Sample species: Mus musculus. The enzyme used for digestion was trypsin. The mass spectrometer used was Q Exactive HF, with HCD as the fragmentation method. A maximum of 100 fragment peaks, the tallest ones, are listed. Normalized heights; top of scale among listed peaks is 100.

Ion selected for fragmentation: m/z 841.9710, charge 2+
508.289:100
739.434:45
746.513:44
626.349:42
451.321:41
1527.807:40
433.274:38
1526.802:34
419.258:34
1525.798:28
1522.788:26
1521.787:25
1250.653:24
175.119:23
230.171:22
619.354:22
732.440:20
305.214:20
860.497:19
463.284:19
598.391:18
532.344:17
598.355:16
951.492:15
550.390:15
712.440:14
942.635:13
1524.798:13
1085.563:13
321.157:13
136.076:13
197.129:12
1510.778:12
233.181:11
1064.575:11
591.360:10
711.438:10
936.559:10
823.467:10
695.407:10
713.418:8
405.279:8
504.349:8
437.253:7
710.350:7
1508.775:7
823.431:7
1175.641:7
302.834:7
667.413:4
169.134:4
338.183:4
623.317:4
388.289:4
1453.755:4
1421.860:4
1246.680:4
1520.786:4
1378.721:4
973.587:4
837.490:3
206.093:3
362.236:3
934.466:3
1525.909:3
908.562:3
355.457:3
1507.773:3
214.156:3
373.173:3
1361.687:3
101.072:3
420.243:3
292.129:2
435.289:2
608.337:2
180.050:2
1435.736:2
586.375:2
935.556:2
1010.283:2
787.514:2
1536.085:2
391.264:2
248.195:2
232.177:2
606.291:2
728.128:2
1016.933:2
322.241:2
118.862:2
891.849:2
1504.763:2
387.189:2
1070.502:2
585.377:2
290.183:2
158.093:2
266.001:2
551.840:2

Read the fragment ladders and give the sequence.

Taking the precursor at m/z 841.9710 with its charge of 2+, we get a neutral mass of 1681.927 Da.

y ions in order from the C-terminus, measured from water plus a proton (19.018):
y1 175.119: +156.101 = R
y2 338.183: +163.064 = Y
y3 437.253: +99.070 = V
y4 508.289: +71.036 = A
y5 623.317: +115.028 = D
y6 710.350: +87.033 = S
y7 823.431: +113.081 = L/I
y8 951.492: +128.061 = Q
y9 1064.575: +113.083 = L/I
y10 1250.653: +186.078 = W
Intact peptide (MH+) less the final y ion: 432.28 = Q with the terminal +304.21

b ions read from the N-terminal end; the starting point is a proton (1.007):
b1 433.274: +432.267 = Q with the terminal +304.21
b2 619.354: +186.080 = W
b3 732.440: +113.086 = L/I
b4 860.497: +128.057 = Q
b5 973.587: +113.090 = L/I
b7 1175.641: +202.054 = a gap that could be D + S
b8 1246.680: +71.039 = A
What remains between the final b ion and the whole peptide (MH+, less water)? 418.24 = residues not identified by this step

The peptide in the match is (+304.21)-QWIQISDAVYR, at 1681.911 Da by calculation. The mass differences alone cannot distinguish L from I.

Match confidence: very high, 99%
Annotation: 508.289 is y4, 433.274 is b1, 1250.653 is y10, 175.119 is y1, 619.354 is b2, 732.440 is b3, 305.214 is intact tag, 860.497 is b4, 951.492 is y8, 321.157 is y2-NH3, 136.076 is immonium Y, 1064.575 is y9, 591.360 is a2, 405.279 is a1, 437.253 is y3, 710.350 is y6, 823.431 is y7, 1175.641 is b7, 338.183 is y2, 623.317 is y5, 1246.680 is b8, 973.587 is b5, 934.466 is y8-NH3, 373.173 is internal SDAV, 101.072 is immonium Q, 606.291 is y5-NH3, 387.189 is internal ISDA, 158.093 is y1-NH3
Probably co-isolated: (+304.21)-GTYIPVPVVK(+304.21), 2+, precursor 841.04. Ions: 451.321 is y1, 463.284 is b2, 550.390 is y2, 626.349 is b3, 739.434 is b4, 746.513 is y4, 935.556 is b6, 942.635 is y6